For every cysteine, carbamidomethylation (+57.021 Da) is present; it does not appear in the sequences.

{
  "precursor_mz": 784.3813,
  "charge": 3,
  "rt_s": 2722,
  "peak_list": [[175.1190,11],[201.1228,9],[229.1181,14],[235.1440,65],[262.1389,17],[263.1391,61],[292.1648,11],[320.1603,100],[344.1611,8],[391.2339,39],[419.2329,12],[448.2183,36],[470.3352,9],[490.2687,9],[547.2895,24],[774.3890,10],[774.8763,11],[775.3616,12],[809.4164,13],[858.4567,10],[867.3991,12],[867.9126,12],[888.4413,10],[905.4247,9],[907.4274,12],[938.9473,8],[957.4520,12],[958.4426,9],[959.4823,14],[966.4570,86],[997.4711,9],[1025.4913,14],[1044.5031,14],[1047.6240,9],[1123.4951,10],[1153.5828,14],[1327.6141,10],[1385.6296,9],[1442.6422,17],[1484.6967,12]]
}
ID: LTDKADTILM[Oxidation]NCAECEPLLK - toss-up, 60%
Observed mass: 2350.122 Da
Matched peaks:
470.3352	y4
888.4413	y7
959.4823	y8
858.4567	b8

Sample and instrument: Proteins were subjected to digestion with trypsin.